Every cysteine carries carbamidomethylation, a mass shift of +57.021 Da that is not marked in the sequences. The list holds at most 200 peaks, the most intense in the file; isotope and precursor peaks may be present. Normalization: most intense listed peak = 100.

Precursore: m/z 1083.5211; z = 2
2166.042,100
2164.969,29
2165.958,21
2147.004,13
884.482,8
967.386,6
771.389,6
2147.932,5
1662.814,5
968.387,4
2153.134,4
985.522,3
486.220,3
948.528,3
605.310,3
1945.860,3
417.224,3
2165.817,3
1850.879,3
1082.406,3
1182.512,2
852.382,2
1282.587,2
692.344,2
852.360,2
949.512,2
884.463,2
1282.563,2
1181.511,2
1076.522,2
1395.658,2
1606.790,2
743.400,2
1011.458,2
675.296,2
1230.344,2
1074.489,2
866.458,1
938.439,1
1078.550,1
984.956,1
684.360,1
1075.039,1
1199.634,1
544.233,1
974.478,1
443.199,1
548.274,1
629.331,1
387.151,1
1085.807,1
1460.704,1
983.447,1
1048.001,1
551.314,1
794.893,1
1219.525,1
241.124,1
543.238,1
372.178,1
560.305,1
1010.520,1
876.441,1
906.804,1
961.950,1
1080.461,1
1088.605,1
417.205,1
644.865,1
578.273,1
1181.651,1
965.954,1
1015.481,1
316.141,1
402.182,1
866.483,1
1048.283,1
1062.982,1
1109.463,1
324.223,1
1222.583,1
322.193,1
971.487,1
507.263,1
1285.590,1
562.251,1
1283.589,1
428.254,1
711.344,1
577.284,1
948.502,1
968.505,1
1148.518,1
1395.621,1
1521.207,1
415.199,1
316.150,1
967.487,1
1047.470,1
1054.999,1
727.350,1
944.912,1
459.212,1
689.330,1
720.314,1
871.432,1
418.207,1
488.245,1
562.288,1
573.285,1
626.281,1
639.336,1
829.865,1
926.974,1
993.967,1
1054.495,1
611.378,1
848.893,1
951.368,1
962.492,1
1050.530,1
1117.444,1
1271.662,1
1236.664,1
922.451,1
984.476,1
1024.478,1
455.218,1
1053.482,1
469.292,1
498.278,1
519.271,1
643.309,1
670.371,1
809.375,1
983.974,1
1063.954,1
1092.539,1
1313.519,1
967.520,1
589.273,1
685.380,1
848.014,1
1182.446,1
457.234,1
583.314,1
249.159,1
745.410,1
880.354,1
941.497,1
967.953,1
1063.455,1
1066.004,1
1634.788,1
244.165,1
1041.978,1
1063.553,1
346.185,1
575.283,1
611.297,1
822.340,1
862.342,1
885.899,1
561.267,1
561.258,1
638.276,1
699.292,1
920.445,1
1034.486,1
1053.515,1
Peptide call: TVDTSGPIITTLDCSSTANGR
P(correct): 99%
Chemical formula: C87H148N26O36S; Calculated mass: 2165.0270 Da; Precursor error: +0.3 ppm; Explained intensity: 17%; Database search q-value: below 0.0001; Source protein: Uncharacterized protein (D1632_01875, A0A3M7LGT1); Protein positions: 258-278; Organism: Chryseobacterium nematophagum; Stretches of unproven order: T1-V2, P7-I8, S16-T17, N19-R21
Annotated peaks: {"967.386": "y9", "771.389": "b8", "1662.814": "y16", "985.522": "b10", "486.220": "b5-18", "605.310": "y6", "417.224": "y4", "1850.879": "y18", "1182.512": "y11 isotope", "692.344": "y7", "852.360": "y8", "884.463": "b9", "1282.563": "y12", "1181.511": "y11", "1395.658": "y13", "675.296": "y7-17", "866.458": "b9-18", "1199.634": "b12", "983.447": "y19(2+)", "794.893": "y15-17(2+)", "543.238": "b6-18", "1080.461": "y10", "417.205": "b4", "1181.651": "b12-18", "316.150": "b3", "689.330": "y13-18(2+)", "1024.478": "y20-17(2+)", "967.520": "b10-18", "1063.455": "y10-17", "346.185": "y3", "561.258": "b6"}

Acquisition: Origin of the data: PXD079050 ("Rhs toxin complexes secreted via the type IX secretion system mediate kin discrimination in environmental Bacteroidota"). Material from Chryseobacterium nematophagum was analysed. Recorded for this sample: material: culture supernatant (secreted proteins); time: overnight culture; extract: TCA precipitation. Proteins were cut into peptides with trypsin. Spectra from timsTOF HT.